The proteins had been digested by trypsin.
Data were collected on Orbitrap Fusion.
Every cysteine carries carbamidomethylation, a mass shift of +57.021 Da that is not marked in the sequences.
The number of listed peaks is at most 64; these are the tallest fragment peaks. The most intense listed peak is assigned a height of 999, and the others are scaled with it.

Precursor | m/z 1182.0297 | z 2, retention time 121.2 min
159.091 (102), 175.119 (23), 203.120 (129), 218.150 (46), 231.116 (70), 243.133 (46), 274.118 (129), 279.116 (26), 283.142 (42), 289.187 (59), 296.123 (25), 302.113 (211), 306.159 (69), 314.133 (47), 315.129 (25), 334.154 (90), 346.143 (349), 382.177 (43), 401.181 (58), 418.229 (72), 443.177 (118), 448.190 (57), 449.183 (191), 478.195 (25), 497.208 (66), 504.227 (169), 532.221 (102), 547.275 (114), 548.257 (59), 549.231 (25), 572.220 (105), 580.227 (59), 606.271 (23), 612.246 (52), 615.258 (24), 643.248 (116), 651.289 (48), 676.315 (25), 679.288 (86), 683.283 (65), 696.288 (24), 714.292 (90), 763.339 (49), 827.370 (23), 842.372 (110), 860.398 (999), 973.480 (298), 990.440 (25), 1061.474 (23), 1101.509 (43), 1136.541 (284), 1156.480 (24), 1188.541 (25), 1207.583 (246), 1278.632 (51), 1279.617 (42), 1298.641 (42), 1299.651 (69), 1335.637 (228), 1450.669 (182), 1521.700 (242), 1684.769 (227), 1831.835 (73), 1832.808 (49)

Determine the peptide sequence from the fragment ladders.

The precursor is at m/z 1182.0297, its charge is 2+, and its neutral mass is 2362.045 Da.

y ions read from the C-terminal end; the starting point is water plus a proton (19.018):
y2 218.150: +199.132 = a gap that may be A + K (this step gives no order)
y3 289.187: +71.037 = A
y4 418.229: +129.042 = E
y5 547.275: +129.046 = E
y6 676.315: +129.040 = E
y7 763.339: +87.024 = S
y8 860.398: +97.059 = P
y9 973.480: +113.082 = L/I
y10 1136.541: +163.061 = Y
y11 1207.583: +71.042 = A
y12 1278.632: +71.049 = A
y13 1335.637: +57.005 = G
y14 1450.669: +115.032 = D
y15 1521.700: +71.031 = A
y16 1684.769: +163.069 = Y
y17 1831.835: +147.066 = F
From the final y ion to the full peptide (MH+): 531.22 = an unassigned stretch

Take a proton (1.007) as the start and read the b series from the N-terminus:
b2 231.116: +230.109 = a gap that may be E + T, or M + V (this step gives no order)
b3 346.143: +115.027 = D
b4 532.221: +186.078 = W
b5 679.288: +147.067 = F
b(n) 1156.480: +477.192 = an unassigned stretch

Combined: (230.109 Da)DWFYADGAAYLPSEEEA(199.132 Da). These steps give only the mass of each gap. L is written for L/I.

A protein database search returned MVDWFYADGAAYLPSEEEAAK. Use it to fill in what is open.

230.109: MV, 230.109 by calculation
199.132: AK, 199.132 by calculation
Calculated mass 2362.046 Da; observed 2362.045 Da.

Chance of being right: 99%
Annotation:
y8 860.398
b3 346.143
y9 973.480
y10 1136.541
y11 1207.583
y15 1521.700
y13 1335.637
y16 1684.769
int(DW) 302.113
int(DWF) 449.183
y14 1450.669
a4 504.227
a2 203.120
int(DW-28) 274.118
int(PSEE) 443.177
y5 547.275
int(PSEEE) 572.220
b4 532.221
immonium W 159.091
int(WF) 334.154
b5 679.288
y17 1831.835
y4 418.229
b2 231.116
int(WF-28) 306.159
y3 289.187
int(VDW) 401.181
int(DWFY) 612.246
y12 1278.632
y7 763.339
int(PSE) 314.133
y2 218.150
int(FYA) 382.177
int(PSE-18) 296.123
y6 676.315
int(ADGA) 315.129
b10 1156.480